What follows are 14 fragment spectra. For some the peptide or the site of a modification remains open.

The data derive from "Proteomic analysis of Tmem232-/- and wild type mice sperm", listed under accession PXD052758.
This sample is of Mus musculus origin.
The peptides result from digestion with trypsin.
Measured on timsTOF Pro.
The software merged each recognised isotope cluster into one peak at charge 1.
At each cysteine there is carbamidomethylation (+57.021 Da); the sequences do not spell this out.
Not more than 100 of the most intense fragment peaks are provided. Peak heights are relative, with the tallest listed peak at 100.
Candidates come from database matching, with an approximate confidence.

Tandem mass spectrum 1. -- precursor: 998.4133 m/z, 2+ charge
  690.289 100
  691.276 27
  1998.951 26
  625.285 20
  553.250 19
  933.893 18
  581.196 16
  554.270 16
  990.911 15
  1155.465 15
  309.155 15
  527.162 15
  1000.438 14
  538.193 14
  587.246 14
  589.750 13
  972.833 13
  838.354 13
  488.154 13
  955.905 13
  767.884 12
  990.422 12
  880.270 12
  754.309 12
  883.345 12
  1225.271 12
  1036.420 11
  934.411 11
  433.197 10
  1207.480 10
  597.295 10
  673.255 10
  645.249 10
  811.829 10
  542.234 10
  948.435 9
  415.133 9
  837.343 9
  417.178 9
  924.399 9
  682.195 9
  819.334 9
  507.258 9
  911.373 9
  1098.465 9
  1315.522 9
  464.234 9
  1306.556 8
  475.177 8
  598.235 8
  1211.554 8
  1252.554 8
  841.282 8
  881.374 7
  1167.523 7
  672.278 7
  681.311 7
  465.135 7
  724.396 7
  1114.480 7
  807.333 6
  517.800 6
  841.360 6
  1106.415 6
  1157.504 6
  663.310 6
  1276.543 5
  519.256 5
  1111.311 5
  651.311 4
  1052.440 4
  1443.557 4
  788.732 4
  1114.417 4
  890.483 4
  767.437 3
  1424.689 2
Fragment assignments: 433.197 (y4); 690.289 (y6 +PC); 837.343 (y7 +F); 924.399 (y8 +S); 1098.465 (y10 +SS); 1155.465 (y11 +G); 1315.522 (y12 +C); 1443.557 (y13 +Q); 933.893 (y17^2); 681.311 (b6); 841.360 (b7 +C); 1306.556 (b12); 673.255 (y6-17); 663.310 (b6-18); 672.278 (PTQQCG internal)
Peptide call: EPPTQQCGSSSFPCNN(+0.98)GK (80%); alternatively EPPTQQCGSSSFPCN(+0.98)NGK (15%)
The fragments leave the site open.

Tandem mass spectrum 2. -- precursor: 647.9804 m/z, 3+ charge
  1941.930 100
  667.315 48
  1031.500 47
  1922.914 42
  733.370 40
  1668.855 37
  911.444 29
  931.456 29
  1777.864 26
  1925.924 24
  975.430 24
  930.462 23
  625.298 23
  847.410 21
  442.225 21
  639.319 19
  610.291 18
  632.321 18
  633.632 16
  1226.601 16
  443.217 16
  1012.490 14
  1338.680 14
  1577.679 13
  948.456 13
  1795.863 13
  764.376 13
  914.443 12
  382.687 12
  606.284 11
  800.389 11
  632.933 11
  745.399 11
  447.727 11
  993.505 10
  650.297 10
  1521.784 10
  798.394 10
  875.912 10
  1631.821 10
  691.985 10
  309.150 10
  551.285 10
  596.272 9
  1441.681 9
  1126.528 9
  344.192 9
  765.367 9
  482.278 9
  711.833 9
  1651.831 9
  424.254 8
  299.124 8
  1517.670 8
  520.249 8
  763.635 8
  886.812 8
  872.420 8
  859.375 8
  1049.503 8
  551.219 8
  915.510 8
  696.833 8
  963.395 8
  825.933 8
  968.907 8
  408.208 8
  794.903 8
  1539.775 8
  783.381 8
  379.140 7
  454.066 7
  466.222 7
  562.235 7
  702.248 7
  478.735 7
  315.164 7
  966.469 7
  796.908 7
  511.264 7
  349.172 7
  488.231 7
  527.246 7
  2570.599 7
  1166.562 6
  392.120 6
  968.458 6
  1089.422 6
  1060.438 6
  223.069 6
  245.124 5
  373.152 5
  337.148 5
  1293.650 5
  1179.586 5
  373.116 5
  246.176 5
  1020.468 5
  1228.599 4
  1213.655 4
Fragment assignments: 632.321 (y5); 733.370 (y6 +T); 930.462 (y8 +NT(-18.01)); 1031.500 (y9 +T); 245.124 (b2 +FP); 344.192 (b3 +V); 596.272 (b5 +HD); 667.315 (b6 +A); 764.376 (b7 +P); 382.687 (b7^2); 911.444 (b8 +F); 1012.490 (b9 +T); 1126.528 (b10 +N); 1795.863 (b16); 798.394 (y7-18); 1777.864 (y16-17); 711.833 (b13-17^2); 639.319 (a6); 1941.930 (precursor); 520.249 (PVHDA internal)
Peptide call: FPVHDAPFTNT(-18.01)TEVQEK (90%)
Intensity explained: 36%; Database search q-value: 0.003; Order not fixed by the main ion series: F1-P2, H4-D5, E13-E16

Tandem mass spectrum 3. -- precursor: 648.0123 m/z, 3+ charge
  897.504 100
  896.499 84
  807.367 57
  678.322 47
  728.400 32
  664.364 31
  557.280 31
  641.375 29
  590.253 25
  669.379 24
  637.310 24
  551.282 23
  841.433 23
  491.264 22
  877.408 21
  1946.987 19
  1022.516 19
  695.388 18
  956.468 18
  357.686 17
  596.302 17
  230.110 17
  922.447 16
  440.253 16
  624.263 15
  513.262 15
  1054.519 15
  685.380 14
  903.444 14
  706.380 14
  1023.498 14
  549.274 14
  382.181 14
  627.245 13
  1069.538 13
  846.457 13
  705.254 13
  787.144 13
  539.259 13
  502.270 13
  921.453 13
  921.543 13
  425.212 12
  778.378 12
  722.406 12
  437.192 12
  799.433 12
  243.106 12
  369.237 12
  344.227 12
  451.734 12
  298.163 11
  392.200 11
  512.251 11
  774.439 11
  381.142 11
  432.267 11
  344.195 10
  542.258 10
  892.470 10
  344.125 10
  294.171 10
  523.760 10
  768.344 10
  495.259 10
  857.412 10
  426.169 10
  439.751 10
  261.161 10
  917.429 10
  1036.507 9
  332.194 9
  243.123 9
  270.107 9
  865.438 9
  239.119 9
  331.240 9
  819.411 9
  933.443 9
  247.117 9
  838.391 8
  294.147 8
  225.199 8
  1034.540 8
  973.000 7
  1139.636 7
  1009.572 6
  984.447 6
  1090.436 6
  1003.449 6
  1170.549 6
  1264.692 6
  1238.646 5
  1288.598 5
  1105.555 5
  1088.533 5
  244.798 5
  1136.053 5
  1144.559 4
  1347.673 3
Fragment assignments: 641.375 (y5); 728.400 (y6 +S); 799.433 (y7 +A); 896.499 (y8 +P); 1009.572 (y9 +I); 344.195 (b3 +MVL); 491.264 (b4 +F); 933.443 (b8); 439.751 (y8-18^2)
Peptide call: MVLFANQEIPASPFHIK (90%)
Intensity explained: 14%; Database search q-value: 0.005; Cleavage: one end was not made by the enzyme; Order not fixed by the main ion series: M1-L3, A5-E8, P13-K17

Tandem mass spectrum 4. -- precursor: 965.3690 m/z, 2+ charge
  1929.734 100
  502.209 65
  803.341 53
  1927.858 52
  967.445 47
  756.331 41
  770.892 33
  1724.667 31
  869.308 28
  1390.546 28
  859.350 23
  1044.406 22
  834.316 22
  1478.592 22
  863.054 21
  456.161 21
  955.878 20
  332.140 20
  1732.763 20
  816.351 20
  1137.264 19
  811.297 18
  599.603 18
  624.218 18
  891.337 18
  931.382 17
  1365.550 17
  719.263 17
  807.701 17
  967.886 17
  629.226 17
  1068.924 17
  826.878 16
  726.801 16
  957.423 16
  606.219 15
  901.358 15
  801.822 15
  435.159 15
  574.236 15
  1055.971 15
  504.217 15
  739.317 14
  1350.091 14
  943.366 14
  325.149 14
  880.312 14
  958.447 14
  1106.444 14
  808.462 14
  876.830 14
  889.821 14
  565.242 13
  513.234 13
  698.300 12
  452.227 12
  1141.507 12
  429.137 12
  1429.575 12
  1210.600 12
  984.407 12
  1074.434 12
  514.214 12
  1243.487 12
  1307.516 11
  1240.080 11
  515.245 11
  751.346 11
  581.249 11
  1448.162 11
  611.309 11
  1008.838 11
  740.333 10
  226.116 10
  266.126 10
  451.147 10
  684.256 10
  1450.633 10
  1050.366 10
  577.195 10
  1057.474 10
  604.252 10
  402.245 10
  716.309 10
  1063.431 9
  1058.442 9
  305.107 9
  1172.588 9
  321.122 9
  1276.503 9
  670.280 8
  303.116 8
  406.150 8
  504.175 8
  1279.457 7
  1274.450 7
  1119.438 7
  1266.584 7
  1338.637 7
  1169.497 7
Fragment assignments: 321.122 (y4); 811.297 (y10); 502.209 (b4); 931.382 (b9); 1119.438 (b11 +MG); 1307.516 (b13 +GM); 1478.592 (b16 +GGG); 1044.406 (b10-18); 1929.734 (precursor)
Peptide call: EEKDP(+15.99)GMGAMGGMGGGMGGGM (45%); alternatively EEKDPGM(+15.99)GAMGGMGGGMGGGM (30%)
The fragments leave the site open.

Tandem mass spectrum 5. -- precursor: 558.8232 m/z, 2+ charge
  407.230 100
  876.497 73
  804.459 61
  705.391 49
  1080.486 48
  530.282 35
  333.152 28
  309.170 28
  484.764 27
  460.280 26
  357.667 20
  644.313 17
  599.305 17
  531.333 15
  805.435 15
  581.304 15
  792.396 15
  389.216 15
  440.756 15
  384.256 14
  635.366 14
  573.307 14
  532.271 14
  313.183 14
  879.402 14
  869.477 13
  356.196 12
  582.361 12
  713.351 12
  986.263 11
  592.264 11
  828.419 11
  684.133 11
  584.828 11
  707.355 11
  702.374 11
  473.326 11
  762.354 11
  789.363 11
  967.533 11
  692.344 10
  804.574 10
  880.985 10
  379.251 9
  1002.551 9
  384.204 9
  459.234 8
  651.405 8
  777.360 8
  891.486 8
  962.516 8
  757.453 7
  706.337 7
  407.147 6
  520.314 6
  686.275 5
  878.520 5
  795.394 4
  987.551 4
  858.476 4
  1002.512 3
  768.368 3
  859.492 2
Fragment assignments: 407.230 (y3 +PYK); 520.314 (y4 +L); 705.391 (y6 +AN); 804.459 (y7 +V); 313.183 (b3 +LQA); 389.216 (y3-18); 309.170 (y5-17^2); 858.476 (y8-17)
Peptide call: LQAVANLPYK (50%)

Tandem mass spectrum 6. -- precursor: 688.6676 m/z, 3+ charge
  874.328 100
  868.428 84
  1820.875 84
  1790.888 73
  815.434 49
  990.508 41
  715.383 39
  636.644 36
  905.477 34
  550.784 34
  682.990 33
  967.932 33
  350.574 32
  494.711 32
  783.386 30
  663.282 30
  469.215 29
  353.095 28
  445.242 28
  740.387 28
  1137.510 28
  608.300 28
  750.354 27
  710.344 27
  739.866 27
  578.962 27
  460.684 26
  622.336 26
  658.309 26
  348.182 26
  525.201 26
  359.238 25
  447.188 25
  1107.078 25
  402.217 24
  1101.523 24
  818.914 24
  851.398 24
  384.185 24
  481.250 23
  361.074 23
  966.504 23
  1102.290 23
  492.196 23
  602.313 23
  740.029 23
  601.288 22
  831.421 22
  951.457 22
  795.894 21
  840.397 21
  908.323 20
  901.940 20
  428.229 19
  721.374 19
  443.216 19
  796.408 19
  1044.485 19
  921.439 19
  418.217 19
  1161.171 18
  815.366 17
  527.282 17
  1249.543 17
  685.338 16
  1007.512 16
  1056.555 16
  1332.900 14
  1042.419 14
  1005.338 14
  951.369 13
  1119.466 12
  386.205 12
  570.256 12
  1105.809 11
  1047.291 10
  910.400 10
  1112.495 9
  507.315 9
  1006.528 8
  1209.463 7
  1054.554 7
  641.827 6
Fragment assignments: 359.238 (y3 +ALR); 905.477 (y8); 1006.528 (y9 +T); 739.866 (y13^2); 783.386 (y14^2 +S); 818.914 (y15^2 +A); 1820.875 (y17 +SP); 874.328 (b8); 901.940 (y17-18^2); 682.990 (precursor-17^3)
Peptide call: DQSPASHEIATNLGDFALR with a sodium ion in place of a proton (+21.982 Da) (unlocalised) (20%); alternatively DQSPASHEIATNLGDFAIR + a sodium ion in place of a proton (+21.982 Da) (site open) (20%)
The sequence fits with Ile and with Leu.

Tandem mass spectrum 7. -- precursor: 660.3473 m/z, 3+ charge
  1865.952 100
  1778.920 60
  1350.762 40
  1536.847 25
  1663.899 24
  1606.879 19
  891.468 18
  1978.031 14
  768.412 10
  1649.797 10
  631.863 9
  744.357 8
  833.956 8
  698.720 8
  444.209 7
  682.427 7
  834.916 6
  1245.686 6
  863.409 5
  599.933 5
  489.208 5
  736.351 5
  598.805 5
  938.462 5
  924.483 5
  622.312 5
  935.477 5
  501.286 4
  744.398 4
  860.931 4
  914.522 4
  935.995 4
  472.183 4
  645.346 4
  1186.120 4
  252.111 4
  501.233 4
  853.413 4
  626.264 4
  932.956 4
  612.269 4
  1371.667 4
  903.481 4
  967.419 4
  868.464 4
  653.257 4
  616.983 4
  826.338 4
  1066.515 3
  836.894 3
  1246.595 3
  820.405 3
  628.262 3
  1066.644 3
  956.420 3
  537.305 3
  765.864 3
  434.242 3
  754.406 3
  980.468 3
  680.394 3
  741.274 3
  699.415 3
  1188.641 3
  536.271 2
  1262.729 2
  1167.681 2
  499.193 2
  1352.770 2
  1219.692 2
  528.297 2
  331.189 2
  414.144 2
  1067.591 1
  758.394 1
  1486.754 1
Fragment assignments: 1262.729 (y11); 631.863 (y11^2); 768.412 (y13^2 +WS); 1606.879 (y14 +A); 1663.899 (y15 +G); 1778.920 (y16 +D); 1865.952 (y17 +S); 444.209 (b5); 1245.686 (y11-17); 924.483 (y17-18^2); 612.269 (b6-18)
Peptide call: LSDGAWSPVRPAVFFTTK (25%)

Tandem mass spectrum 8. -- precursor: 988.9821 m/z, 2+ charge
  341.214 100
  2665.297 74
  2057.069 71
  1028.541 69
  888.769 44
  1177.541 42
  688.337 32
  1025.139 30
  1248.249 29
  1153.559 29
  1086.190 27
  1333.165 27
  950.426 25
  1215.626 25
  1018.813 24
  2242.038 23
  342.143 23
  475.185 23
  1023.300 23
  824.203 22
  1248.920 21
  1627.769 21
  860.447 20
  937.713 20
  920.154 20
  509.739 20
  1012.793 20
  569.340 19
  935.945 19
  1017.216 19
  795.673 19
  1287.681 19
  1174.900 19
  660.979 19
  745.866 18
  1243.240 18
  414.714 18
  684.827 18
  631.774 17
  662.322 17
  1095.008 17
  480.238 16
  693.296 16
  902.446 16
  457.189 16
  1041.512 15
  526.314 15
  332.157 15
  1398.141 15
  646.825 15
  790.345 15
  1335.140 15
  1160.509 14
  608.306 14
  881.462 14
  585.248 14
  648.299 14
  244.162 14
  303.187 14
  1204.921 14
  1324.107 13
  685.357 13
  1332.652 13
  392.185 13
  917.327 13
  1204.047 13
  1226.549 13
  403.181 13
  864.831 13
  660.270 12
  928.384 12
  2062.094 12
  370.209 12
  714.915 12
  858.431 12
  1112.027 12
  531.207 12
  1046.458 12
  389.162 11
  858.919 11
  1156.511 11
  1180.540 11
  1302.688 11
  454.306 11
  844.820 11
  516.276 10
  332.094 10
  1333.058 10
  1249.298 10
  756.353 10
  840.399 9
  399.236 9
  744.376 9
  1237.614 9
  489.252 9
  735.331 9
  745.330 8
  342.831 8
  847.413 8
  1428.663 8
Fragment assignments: 244.162 (y2 +PK); 341.214 (y3 +P); 454.306 (y4 +L); 860.447 (y8); 1028.541 (y10 +PA); 516.276 (b5); 1046.458 (b9); 745.330 (b7-18)
Peptide call: PIAFSCSWPAYEGGLPPK (70%)

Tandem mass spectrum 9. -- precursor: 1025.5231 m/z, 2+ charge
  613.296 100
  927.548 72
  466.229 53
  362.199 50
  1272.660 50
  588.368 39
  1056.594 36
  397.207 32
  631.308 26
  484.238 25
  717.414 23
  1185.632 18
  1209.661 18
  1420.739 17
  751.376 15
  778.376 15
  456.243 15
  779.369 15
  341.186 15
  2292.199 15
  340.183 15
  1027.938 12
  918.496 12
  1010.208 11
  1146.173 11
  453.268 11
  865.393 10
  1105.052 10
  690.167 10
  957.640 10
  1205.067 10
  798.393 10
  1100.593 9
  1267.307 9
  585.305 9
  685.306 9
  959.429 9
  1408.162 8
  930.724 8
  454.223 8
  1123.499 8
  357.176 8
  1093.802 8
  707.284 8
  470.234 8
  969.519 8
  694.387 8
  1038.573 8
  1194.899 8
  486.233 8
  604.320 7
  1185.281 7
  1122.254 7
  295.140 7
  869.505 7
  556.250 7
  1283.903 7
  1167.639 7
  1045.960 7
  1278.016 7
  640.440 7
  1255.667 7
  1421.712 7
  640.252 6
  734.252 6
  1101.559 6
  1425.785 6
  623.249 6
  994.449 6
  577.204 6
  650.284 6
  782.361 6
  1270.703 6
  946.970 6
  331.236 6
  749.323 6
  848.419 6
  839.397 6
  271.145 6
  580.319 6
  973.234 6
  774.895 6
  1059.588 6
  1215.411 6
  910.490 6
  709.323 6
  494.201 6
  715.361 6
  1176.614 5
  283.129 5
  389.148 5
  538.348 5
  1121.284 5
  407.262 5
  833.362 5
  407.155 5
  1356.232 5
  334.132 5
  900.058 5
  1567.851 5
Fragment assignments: 362.199 (y3 +SQK); 588.368 (y5 +LL); 717.414 (y6 +E); 927.548 (y8 +PL); 1056.594 (y9 +E); 1185.632 (y10 +E); 1272.660 (y11 +S); 340.183 (b3 +(+26.02)-VVD); 397.207 (b4 +G); 484.238 (b5 +S); 631.308 (b6 +F); 778.376 (b7 +F); 865.393 (b8 +S); 994.449 (b9 +E); 1123.499 (b10 +E); 1038.573 (y9-18); 1167.639 (y10-18); 774.895 (y13-18^2); 466.229 (b5-18); 613.296 (b6-18); 456.243 (a5); 407.155 (DGSF internal); 453.268 (PLEL internal)
Peptide call: (+26.02)-VVDGSFFSEEPLELLSQK (90%)
Intensity explained: 51%; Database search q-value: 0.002; Order not fixed by the main ion series: V1-D3, P11-L12, S16-K18

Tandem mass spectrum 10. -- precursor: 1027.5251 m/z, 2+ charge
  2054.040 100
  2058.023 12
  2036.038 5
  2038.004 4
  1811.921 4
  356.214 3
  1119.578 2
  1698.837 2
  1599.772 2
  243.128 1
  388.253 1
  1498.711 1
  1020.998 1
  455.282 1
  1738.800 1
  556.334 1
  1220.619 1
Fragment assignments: 388.253 (y3 +LQK); 1119.578 (y9); 1220.619 (y10 +T); 1498.711 (y12 +DY); 1599.772 (y13 +T); 1698.837 (y14 +V); 1811.921 (y15 +I); 356.214 (b3 +EII); 455.282 (b4 +V); 556.334 (b5 +T); 2054.040 (precursor)
Peptide call: EIIVTDYTPQNLQELQK plus a sodium ion in place of a proton (+21.982 Da), site not determined (40%)

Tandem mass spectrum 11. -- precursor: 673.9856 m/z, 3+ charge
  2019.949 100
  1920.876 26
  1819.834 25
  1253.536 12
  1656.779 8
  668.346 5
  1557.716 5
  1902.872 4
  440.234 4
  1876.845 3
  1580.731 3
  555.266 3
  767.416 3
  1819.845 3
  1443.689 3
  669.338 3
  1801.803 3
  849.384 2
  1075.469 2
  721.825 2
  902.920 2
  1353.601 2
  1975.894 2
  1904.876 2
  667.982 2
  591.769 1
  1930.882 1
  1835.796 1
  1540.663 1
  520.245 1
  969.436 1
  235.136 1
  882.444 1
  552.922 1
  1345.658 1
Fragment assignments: 440.234 (y3 +QHR); 555.266 (y4 +D); 668.346 (y5 +L); 767.416 (y6 +V); 882.444 (y7 +D); 1557.716 (y12); 1656.779 (y13 +V); 1819.834 (y14 +Y); 1920.876 (y15 +T); 1253.536 (b10); 1580.731 (b13 +VLD); 1540.663 (y12-17); 1801.803 (y14-18); 1902.872 (y15-18); 667.982 (precursor-18^3); 2019.949 (precursor)
Peptide call: VTYVDFLVYDVLDQHR and a calcium ion in place of two protons (+37.947 Da), position not fixed by the fragments (90%)

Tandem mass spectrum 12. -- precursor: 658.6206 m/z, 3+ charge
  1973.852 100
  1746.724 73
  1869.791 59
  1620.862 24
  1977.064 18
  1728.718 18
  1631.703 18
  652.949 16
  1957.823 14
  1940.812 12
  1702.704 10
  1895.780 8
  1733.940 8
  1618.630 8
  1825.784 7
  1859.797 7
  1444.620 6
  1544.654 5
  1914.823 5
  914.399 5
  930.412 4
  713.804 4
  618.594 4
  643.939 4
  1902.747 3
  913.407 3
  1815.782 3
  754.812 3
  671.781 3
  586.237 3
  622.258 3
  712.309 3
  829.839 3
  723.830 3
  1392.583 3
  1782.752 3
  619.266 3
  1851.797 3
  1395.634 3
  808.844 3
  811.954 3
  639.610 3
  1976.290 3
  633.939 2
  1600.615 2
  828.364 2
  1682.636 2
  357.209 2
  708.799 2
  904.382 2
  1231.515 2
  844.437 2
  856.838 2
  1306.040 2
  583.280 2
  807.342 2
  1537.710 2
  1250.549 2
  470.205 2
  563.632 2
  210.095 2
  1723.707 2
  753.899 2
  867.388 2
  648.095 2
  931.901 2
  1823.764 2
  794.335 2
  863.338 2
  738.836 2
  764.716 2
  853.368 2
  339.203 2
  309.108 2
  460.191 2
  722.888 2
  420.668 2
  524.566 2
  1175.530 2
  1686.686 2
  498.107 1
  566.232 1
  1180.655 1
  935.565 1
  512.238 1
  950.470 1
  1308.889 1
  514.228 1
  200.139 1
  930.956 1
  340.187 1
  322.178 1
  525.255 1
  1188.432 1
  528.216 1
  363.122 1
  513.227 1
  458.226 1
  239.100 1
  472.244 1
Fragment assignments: 470.205 (y3 +YCK); 583.280 (y4 +I); 622.258 (y10^2); 671.781 (y11^2 +V); 1544.654 (y13 +TT); 1631.703 (y14 +S); 1746.724 (y15 +D); 1859.797 (y16 +L); 930.412 (y16^2); 713.804 (y12-17^2); 807.342 (y14-18^2); 1728.718 (y15-18); 513.227 (b5-18); 200.139 (a2); 652.949 (precursor-17^3); 1973.852 (precursor)
Peptide call: NLDSTTVAVHGEEIYCK with a calcium ion in place of two protons (+37.947 Da) (unlocalised) (90%)

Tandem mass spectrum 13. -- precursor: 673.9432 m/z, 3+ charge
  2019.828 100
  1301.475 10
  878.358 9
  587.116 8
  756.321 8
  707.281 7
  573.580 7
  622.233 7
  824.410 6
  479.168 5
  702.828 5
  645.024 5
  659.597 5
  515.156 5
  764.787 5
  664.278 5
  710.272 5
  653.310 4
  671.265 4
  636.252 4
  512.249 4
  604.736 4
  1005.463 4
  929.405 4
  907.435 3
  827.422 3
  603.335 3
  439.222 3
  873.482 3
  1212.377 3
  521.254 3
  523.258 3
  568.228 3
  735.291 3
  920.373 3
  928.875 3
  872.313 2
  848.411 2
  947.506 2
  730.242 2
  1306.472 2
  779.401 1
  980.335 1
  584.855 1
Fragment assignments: 521.254 (y4); 707.281 (y11^2); 764.787 (y12^2 +D); 878.358 (y14^2 +VQ); 928.875 (y15^2 +T); 1005.463 (y8-17); 920.373 (y15-17^2); 980.335 (b8-18); 2019.828 (precursor)
Peptide call: YTVQDESHSEWVSCVR + a calcium ion in place of two protons (+37.947 Da) (site open) (40%)

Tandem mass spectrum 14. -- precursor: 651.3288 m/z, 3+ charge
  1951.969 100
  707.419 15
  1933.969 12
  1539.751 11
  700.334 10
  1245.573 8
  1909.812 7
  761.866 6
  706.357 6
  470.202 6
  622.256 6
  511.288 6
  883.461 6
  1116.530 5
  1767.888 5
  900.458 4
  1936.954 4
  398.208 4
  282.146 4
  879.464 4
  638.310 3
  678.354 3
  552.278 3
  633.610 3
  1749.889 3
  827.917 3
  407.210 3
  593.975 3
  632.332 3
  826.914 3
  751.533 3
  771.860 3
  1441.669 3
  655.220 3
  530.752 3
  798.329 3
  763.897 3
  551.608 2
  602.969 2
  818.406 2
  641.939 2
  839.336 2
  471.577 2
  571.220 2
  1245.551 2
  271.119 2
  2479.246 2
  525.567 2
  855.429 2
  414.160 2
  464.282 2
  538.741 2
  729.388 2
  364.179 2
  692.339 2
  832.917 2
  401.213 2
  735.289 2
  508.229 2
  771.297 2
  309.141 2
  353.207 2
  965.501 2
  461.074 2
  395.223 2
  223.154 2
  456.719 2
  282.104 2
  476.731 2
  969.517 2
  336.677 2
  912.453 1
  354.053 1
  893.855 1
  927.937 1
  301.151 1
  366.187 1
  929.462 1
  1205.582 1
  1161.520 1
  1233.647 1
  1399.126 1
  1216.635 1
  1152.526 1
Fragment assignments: -
Peptide call: no peptide assigned